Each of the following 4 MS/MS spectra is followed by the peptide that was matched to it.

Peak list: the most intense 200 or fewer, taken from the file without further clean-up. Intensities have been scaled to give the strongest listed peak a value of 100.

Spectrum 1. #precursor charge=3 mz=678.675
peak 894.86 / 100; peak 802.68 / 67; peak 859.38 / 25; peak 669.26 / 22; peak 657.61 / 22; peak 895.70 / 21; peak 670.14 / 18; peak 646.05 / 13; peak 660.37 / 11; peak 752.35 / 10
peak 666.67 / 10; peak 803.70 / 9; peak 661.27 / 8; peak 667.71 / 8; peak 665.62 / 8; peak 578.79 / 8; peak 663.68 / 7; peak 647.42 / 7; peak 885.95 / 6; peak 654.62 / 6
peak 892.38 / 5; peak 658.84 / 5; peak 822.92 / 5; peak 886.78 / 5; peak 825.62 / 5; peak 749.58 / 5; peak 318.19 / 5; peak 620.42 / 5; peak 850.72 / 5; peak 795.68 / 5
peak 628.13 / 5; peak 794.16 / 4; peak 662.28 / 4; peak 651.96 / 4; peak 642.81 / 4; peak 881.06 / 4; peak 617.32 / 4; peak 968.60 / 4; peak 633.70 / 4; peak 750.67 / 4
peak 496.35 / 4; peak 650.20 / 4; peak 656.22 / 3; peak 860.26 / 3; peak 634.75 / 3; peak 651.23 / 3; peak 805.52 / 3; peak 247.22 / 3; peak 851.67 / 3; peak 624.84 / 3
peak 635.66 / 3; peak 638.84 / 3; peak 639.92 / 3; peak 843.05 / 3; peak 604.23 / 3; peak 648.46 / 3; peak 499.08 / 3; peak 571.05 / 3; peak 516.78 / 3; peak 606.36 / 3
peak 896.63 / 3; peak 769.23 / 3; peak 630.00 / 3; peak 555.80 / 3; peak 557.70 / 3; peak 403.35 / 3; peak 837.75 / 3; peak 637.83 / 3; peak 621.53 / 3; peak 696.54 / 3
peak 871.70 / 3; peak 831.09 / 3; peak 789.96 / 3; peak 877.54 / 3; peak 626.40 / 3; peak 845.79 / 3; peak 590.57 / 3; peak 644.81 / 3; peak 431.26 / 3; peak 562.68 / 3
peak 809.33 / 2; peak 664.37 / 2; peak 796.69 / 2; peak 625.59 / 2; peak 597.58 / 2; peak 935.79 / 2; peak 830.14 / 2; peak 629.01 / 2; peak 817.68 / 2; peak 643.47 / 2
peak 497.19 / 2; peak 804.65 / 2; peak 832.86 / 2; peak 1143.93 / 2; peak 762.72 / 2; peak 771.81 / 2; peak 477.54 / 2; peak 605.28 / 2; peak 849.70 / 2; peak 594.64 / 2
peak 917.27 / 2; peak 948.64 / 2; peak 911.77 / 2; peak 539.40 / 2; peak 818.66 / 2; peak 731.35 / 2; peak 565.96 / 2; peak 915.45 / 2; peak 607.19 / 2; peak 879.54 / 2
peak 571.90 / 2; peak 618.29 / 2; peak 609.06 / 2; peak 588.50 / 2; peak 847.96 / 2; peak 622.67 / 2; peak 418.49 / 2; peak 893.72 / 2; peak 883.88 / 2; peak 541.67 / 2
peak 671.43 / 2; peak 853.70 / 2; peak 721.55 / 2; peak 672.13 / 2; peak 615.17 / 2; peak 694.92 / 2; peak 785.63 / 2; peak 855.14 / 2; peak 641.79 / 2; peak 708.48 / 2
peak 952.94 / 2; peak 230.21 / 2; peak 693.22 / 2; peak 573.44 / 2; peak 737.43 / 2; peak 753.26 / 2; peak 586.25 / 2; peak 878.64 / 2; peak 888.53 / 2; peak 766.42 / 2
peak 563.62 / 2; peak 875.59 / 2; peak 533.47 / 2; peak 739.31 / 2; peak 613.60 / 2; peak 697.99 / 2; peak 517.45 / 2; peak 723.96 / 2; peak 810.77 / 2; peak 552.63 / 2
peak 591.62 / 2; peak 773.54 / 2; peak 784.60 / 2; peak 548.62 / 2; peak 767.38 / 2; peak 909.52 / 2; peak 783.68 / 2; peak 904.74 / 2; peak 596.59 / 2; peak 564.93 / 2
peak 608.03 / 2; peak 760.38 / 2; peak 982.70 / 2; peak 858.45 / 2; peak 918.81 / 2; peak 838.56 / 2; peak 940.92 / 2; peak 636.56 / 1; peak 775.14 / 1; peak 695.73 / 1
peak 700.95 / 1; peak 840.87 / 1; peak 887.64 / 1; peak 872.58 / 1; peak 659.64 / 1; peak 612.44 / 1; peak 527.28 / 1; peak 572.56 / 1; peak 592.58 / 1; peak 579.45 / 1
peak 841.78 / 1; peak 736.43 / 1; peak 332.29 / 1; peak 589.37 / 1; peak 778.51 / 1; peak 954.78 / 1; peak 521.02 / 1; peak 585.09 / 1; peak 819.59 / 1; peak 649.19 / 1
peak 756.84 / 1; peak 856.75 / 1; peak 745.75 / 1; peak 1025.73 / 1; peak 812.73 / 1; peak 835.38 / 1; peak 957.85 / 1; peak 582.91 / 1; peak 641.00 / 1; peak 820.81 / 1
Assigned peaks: 752.35: y14²⁺, 802.68: y15²⁺ +T, 859.38: y16²⁺ +I, 894.86: y17²⁺ +A, 247.22: b2 +VM[+15.9949], 318.19: b3 +A, 431.26: b4 +I, 646.05: y18³⁺ or b6
Likeliest peptide: VM[+15.9949]AITNNSGVHVVYDSVGR
Confidence: secure
Other contenders: none
Mods: oxidation on M2

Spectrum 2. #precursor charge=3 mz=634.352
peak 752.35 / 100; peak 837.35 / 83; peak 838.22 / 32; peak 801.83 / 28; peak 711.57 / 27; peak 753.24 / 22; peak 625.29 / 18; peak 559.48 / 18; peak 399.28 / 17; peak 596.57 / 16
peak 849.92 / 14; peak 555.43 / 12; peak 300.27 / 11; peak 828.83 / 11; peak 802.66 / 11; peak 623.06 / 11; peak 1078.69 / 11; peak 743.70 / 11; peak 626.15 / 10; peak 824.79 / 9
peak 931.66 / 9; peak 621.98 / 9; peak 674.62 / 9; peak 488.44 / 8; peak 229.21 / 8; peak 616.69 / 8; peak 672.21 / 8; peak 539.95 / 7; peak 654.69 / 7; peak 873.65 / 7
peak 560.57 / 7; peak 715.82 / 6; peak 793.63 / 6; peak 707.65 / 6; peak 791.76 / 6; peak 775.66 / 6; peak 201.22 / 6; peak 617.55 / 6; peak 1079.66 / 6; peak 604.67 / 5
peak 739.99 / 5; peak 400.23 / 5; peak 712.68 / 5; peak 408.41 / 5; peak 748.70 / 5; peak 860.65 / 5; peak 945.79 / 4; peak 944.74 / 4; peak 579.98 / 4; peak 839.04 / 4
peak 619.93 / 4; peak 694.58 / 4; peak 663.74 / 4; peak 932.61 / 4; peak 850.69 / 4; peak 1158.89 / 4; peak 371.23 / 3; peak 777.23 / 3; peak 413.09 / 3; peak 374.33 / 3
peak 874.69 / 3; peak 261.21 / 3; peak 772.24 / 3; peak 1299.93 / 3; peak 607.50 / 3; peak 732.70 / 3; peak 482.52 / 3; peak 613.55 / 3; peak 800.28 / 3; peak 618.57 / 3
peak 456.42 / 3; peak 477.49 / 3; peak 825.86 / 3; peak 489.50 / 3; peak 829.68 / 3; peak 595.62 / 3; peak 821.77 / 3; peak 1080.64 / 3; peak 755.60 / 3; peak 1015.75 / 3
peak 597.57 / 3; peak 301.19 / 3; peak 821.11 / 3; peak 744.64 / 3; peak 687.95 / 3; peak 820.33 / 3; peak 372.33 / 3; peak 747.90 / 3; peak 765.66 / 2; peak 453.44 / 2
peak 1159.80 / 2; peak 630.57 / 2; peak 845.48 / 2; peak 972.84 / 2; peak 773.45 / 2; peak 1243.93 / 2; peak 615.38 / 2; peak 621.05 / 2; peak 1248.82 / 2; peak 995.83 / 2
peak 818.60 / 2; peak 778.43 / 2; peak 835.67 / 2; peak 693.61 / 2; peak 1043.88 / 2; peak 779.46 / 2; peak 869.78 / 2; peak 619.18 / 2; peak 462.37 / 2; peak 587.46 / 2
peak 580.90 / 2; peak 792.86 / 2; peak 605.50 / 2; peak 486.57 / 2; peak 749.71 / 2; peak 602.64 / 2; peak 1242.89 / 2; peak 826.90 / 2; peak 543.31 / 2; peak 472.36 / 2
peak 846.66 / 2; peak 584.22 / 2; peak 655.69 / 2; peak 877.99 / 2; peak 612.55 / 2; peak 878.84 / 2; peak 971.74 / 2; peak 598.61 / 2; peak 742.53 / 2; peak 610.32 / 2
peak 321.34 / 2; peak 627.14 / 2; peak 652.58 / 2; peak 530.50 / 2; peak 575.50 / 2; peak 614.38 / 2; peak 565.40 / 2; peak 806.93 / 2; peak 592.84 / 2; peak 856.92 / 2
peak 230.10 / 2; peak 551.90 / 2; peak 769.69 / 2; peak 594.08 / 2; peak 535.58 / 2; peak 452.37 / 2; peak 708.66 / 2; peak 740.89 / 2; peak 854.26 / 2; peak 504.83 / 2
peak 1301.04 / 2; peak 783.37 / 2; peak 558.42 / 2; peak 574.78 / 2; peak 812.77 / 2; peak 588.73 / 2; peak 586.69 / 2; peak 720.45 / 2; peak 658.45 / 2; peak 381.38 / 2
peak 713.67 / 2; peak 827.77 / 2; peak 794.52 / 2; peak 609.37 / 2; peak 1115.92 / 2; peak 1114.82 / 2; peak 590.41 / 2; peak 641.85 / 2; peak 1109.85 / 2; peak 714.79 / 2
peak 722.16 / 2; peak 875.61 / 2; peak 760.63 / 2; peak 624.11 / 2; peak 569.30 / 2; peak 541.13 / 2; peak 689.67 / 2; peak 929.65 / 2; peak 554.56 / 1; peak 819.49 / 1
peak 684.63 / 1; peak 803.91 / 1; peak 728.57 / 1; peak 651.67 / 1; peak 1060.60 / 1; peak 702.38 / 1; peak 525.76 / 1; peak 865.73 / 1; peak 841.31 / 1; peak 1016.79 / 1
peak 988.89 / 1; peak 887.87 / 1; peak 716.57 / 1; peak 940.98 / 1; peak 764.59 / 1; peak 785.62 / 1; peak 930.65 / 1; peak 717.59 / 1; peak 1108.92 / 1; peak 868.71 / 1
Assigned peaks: 261.21: y3 +GGK, 374.33: y4 +L, 488.44: y5 +N, 559.48: y6 +A, 630.57: y7 +A, 752.35: y15²⁺, 801.83: y16²⁺ +V, 837.35: y17²⁺ +A, 229.21: b2 +DL, 300.27: b3 +A, 399.28: b4 +V, 793.63: b8, 849.92: b17²⁺, 201.22: a2, 743.70: y8 or y15-NH3²⁺, 400.23: b4 isotope, 489.50: y5 isotope, 560.57: y6 isotope, 794.52: b8 isotope
Likeliest peptide: DLAVPVVVSDYLAANLGGK
Confidence: secure
Other contenders: none
Mods: none

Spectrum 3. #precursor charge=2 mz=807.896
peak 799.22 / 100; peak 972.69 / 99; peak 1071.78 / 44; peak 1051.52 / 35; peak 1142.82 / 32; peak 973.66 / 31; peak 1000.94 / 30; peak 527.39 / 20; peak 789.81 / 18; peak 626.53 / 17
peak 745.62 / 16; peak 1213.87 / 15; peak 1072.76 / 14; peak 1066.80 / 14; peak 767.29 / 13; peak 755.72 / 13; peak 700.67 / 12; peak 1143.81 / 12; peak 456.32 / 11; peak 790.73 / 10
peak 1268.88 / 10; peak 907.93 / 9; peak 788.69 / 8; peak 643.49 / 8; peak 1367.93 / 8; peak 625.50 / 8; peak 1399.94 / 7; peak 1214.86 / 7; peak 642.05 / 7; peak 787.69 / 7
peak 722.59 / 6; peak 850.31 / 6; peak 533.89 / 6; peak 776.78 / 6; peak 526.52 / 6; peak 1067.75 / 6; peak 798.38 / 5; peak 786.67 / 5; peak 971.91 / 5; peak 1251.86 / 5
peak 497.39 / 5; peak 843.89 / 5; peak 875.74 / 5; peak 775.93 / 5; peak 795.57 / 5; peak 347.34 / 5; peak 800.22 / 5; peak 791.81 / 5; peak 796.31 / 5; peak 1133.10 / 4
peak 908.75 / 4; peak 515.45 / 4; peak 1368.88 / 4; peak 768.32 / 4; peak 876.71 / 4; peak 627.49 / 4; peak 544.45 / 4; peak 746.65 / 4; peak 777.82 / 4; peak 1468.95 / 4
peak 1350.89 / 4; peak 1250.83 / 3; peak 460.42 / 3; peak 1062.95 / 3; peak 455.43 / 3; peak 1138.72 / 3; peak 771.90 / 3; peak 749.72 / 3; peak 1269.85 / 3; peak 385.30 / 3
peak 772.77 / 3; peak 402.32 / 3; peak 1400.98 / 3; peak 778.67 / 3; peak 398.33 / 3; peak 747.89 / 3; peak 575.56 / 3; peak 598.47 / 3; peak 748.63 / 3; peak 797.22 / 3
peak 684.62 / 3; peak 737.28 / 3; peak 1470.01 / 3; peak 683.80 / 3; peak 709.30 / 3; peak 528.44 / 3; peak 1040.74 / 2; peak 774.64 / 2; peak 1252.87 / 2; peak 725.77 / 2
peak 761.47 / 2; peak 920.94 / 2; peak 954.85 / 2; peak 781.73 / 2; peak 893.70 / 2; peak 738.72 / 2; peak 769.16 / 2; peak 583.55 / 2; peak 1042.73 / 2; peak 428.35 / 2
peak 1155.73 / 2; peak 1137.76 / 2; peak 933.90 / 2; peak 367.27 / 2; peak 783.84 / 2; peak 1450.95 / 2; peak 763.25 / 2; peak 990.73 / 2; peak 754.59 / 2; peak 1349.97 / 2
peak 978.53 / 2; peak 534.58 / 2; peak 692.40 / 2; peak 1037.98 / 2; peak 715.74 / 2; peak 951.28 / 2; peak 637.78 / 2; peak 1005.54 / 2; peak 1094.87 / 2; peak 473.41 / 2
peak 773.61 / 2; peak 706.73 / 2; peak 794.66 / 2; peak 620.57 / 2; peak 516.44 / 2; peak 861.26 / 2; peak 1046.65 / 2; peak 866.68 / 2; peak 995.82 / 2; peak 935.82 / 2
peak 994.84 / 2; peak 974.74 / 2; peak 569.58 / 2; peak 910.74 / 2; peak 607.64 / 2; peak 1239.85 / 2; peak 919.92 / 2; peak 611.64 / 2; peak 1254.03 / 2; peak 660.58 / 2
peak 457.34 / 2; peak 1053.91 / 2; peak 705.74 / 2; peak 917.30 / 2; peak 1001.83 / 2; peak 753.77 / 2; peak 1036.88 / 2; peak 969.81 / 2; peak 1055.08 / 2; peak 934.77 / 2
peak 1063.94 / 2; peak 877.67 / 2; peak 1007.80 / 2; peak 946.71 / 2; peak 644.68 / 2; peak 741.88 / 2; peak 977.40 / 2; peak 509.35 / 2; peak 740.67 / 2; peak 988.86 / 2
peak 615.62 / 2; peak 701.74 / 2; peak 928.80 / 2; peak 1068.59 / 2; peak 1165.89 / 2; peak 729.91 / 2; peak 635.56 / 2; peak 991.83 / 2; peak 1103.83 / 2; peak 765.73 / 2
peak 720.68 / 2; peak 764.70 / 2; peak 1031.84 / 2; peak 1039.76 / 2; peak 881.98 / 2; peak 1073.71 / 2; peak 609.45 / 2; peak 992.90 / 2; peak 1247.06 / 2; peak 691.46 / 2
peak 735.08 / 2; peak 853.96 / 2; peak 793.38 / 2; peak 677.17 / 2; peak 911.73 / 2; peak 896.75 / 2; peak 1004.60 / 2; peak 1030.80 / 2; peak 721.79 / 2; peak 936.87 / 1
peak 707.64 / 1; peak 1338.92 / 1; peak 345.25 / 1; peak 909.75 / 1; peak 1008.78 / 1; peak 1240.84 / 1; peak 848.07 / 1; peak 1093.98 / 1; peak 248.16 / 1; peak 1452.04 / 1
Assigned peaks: 347.34: y3 +VTK, 575.56: y5 +DI, 722.59: y6 +M[+15.9949], 972.69: y8 +YS, 1071.78: y9 +V, 1142.82: y10 +A, 1213.87: y11 +A, 1399.94: y12 +W, 700.67: y12²⁺, 402.32: b3 +QSW, 544.45: b5 +AA, 643.49: b6 +V, 893.70: b8 +YS, 1040.74: b9 +M[+15.9949], 1155.73: b10 +D, 1268.88: b11 +I, 1367.93: b12 +V, 385.30: b3-NH3, 455.43: b4-H2O, 456.32: b4-NH3, 526.52: b5-H2O, 527.39: b5-NH3, 625.50: b6-H2O, 626.53: b6-NH3, 788.69: b7-H2O, 1137.76: b10-H2O, 1138.72: b10-NH3, 1250.83: b11-H2O, 1350.89: b12-NH3, 1450.95: b13-H2O, 799.22: parent-H2O²⁺, 457.34: b4-NH3 isotope, 528.44: b5-NH3 isotope, 627.49: b6-NH3 isotope, 644.68: b6 isotope, 973.66: y8 isotope, 1072.76: y9 isotope, 1143.81: y10 isotope, 1214.86: y11 isotope, 1269.85: b11 isotope, 1368.88: b12 isotope, 1400.98: y12 isotope, 1452.04: b13-H2O isotope
Likeliest peptide: QSWAAVYSM[+15.9949]DIVTK
Confidence: secure
Other contenders: none
Mods: oxidation on M9

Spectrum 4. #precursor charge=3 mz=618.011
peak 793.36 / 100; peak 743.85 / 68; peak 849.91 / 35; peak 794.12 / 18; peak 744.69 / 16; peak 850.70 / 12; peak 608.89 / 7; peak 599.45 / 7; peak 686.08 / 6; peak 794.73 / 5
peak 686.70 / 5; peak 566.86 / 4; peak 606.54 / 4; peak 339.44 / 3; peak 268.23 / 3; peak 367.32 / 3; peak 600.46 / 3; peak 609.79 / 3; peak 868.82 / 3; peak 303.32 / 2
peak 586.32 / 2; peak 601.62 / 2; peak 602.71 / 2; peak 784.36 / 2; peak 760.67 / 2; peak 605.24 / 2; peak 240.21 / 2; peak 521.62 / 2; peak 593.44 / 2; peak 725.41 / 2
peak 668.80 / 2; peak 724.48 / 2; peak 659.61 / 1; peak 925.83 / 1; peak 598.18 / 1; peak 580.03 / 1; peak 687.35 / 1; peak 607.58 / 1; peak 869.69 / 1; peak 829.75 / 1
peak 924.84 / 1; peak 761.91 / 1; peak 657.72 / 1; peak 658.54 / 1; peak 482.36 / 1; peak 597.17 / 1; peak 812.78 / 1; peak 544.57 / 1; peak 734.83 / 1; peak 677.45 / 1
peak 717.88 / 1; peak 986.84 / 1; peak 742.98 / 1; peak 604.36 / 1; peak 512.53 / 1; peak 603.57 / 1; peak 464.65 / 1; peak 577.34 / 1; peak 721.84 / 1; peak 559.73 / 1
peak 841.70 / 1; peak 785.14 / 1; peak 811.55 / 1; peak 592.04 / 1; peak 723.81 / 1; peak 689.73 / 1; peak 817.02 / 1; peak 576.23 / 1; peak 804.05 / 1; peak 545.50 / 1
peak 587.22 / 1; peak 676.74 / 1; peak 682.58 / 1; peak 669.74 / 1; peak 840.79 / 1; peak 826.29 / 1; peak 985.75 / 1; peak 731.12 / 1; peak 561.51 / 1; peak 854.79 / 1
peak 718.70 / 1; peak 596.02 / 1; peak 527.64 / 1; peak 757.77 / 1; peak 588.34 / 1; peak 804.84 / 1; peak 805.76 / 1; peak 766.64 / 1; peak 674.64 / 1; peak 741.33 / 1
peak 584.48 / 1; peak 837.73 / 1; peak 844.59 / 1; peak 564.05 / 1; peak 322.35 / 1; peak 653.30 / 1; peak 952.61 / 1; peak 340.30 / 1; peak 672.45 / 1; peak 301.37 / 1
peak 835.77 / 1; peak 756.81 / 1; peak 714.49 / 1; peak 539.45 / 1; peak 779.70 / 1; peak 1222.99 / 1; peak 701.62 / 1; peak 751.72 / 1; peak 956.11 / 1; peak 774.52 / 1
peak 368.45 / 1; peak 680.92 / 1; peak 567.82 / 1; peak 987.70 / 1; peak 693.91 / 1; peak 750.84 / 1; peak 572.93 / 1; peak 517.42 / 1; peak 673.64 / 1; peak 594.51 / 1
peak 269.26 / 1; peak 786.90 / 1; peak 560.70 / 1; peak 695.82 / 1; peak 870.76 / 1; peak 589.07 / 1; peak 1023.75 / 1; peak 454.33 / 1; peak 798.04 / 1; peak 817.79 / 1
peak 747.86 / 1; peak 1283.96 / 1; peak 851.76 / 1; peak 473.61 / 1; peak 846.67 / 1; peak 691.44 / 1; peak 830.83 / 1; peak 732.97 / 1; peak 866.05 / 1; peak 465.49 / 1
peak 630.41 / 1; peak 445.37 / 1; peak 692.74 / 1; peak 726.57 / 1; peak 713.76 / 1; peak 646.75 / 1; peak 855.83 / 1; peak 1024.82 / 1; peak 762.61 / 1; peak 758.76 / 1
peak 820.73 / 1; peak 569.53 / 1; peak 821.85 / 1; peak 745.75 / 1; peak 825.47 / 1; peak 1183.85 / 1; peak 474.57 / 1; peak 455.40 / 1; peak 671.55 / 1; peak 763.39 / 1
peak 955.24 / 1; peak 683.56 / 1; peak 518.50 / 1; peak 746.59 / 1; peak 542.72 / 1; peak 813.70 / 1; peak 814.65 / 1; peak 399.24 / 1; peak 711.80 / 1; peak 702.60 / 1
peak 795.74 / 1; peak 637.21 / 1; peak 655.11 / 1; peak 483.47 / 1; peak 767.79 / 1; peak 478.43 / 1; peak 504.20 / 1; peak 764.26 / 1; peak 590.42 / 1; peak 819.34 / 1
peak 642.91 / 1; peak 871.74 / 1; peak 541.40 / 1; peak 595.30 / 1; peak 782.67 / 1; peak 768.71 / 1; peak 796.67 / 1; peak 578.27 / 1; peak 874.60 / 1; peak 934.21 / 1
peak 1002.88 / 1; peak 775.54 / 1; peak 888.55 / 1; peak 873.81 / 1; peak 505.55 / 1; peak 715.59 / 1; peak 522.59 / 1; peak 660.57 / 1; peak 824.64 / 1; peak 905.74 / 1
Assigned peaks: 303.32: y2 +KR, 586.32: y10²⁺, 686.08: y12²⁺ +EA, 743.85: y13²⁺ +D, 793.36: y14²⁺ +V, 849.91: y15²⁺ +I, 566.86: y15³⁺, 599.45: y16³⁺ +P, 268.23: b3 +GPI, 367.32: b4 +V, 339.44: a4, 368.45: b4 isotope
Likeliest peptide: GPIVDEAELVQALVDKR
Confidence: secure
Other contenders: none
Mods: none

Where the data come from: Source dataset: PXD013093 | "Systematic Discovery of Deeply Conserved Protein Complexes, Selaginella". The sample originates from Selaginella moellendorffii. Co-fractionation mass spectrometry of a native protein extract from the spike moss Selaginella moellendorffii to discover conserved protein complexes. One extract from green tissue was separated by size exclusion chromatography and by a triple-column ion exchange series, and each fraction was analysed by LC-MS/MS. Cleavage enzyme: trypsin. Spectrometer: Orbitrap Fusion Lumos. Fragment m/z values are accurate only to about 0.5.